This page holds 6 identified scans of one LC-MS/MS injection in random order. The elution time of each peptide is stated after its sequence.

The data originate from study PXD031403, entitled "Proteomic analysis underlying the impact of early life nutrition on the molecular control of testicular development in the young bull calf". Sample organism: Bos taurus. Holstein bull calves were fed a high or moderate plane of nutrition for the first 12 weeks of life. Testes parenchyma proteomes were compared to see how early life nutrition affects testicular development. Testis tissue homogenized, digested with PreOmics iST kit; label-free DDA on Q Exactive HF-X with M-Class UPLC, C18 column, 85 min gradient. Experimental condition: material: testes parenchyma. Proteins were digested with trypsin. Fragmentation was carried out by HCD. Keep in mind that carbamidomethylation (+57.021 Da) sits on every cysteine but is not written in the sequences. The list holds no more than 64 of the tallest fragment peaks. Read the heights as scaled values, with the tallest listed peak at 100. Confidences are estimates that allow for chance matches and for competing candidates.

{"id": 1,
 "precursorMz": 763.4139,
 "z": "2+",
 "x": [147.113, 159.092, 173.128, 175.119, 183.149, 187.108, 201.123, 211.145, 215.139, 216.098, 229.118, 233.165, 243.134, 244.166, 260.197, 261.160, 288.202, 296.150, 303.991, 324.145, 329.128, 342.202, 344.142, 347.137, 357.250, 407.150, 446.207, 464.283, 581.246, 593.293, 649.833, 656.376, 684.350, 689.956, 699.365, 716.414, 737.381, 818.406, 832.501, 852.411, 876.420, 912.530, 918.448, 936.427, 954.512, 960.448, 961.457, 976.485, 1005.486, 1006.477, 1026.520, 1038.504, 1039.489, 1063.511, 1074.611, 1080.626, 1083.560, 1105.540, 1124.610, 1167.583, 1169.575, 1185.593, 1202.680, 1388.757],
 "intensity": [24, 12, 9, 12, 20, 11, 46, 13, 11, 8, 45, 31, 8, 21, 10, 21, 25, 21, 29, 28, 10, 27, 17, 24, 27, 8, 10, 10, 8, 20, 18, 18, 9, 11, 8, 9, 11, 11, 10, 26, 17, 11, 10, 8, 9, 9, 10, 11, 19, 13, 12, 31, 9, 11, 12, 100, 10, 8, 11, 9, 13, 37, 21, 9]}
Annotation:
y1	147.113
y2	260.197
y3	357.250
y7	832.501
y9	1074.611
y10	1202.680
y11	1388.757
b2	324.145
b4	581.246
b9	1169.575
y8-H2O²⁺	464.283
a2	296.150
imm(W)	159.092
Putative peptide: HWQEITFNLPIK (confidence 99%)
Retention time: 89.5 min

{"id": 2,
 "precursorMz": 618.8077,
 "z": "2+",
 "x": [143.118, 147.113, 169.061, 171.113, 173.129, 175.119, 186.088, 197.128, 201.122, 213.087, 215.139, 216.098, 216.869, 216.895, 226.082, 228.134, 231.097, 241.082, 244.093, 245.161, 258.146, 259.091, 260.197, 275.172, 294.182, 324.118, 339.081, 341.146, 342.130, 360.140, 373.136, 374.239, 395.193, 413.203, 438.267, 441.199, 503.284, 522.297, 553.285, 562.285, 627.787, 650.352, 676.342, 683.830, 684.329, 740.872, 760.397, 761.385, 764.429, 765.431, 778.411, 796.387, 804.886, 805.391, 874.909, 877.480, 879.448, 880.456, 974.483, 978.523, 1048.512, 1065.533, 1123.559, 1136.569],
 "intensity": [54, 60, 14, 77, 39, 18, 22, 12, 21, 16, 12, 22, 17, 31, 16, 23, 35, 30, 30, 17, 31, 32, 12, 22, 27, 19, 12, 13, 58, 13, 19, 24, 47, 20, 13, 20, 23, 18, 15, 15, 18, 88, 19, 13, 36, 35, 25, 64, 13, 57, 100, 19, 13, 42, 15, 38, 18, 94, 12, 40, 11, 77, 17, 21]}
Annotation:
y1	147.113
y2	275.172
y3	374.239
y4	503.284
y5	650.352
y6	778.411
y7	877.480
y8	978.523
b2	259.091
b3	360.140
y2-NH3	258.146
y6-H2O	760.397
y6-NH3	761.385
b2-H2O	241.082
b3-H2O	342.130
b4-H2O	441.199
a2	231.097
Putative peptide: EETVQFEVQK (confidence 99%)
Retention time: 43.6 min

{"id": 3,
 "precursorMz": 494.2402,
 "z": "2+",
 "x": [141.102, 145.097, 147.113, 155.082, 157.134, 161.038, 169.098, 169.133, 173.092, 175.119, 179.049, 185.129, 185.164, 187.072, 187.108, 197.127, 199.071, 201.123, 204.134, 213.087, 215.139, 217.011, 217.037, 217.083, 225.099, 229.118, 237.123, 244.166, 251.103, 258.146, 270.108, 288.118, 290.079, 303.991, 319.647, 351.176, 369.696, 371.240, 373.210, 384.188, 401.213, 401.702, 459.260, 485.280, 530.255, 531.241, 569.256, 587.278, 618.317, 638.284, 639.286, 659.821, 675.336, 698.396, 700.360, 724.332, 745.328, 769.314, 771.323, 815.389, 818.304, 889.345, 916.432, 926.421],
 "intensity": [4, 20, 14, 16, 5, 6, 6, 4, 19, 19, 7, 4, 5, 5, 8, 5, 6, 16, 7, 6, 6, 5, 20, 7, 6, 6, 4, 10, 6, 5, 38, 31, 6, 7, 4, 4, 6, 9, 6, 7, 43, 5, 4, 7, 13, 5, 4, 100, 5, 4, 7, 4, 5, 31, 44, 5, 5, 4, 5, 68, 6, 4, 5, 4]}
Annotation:
y1	175.119
y3	401.213
y4	530.255
y6	700.360
y7	815.389
y8	916.432
b2	173.092
b3	288.118
y3-NH3	384.188
b2-H2O	155.082
b3-H2O	270.108
b6-H2O	569.256
a2	145.097
GE internal	187.072
TD-H2O internal	199.071
DL-CO internal	201.123
TD internal	217.083
DL internal	229.118
Putative peptide: ATDLGEPER (confidence 99%)
Retention time: 22.6 min

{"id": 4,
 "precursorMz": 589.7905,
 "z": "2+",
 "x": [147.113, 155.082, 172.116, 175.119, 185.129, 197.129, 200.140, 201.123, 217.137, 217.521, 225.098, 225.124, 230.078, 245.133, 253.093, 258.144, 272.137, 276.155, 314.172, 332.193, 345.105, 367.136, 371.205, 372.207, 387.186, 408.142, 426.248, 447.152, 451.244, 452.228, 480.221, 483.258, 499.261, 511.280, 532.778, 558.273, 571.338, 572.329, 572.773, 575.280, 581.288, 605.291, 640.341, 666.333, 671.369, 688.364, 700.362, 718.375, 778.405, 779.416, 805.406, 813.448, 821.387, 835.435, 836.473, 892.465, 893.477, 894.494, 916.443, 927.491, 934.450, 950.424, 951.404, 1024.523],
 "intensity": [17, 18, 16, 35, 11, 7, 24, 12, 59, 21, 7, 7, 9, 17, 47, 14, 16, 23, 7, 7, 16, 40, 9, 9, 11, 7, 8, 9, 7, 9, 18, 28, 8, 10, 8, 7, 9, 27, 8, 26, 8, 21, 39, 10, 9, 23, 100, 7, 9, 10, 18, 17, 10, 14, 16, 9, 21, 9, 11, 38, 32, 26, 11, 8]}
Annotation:
y1	147.113
y5	605.291
y6	718.375
y7	805.406
y8	934.450
b2	245.133
y2-NH3	258.144
y3-H2O	371.205
y6-H2O	700.362
y8-H2O	916.443
a2	217.137
Putative peptide: MIESITDNQK (confidence 99%)
Likely co-fragmented peptide: DNDFLNEGQK (2+, m/z 590.27): b2 230.078, y3 332.193, b3 345.105, y5 575.280, y6 688.364, y7 835.435
Retention time: 33.1 min

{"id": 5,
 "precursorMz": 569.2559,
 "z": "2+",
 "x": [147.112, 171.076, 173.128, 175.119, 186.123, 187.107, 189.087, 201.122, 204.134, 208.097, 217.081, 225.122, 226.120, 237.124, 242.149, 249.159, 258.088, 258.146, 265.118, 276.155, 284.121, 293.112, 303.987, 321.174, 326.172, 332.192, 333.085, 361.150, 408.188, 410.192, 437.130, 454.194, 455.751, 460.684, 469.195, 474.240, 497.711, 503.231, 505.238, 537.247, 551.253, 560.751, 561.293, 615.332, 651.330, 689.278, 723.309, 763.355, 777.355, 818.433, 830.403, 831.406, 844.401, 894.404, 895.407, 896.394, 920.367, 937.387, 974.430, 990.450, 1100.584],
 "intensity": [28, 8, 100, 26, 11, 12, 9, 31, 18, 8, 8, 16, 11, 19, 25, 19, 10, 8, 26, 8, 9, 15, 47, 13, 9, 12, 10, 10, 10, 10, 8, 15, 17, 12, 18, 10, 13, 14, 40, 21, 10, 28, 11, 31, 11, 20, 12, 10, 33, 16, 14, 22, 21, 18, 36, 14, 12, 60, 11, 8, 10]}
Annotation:
y1	147.112
y2	204.134
y3	332.192
y7	777.355
y8	937.387
y8²⁺	469.195
b2	201.122
b3	361.150
y2-H2O	186.123
y2-NH3	187.107
y8-NH3²⁺	460.684
a2	173.128
CGD internal	333.085
Putative peptide: SICGDCIQGK (confidence 98%)
Retention time: 25.1 min

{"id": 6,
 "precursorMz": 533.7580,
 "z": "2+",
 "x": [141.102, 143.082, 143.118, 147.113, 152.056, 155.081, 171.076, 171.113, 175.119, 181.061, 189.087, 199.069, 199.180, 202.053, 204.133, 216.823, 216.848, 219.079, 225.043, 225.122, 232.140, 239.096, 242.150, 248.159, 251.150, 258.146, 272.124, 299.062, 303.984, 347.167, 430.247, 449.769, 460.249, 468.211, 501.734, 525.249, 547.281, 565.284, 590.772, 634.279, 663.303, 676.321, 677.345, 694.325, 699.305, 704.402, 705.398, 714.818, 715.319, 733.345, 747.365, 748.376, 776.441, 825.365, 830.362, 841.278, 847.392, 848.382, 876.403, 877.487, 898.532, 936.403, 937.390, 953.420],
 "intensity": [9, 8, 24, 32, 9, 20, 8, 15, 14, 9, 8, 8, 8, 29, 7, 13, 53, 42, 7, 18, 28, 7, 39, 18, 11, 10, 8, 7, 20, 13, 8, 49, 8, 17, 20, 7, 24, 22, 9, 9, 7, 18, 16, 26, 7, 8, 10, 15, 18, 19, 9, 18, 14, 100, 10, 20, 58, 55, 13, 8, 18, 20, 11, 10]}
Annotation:
y1	147.113
y2	248.159
y5	565.284
y6	694.325
y7	825.365
y8	953.420
b2	242.150
y6-H2O	676.321
y8-NH3	936.403
y8-H2O²⁺	468.211
b2-NH3	225.122
prec-NH3²⁺	525.249
Putative peptide: IQMESTETK (confidence 99%)
Retention time: 22.0 min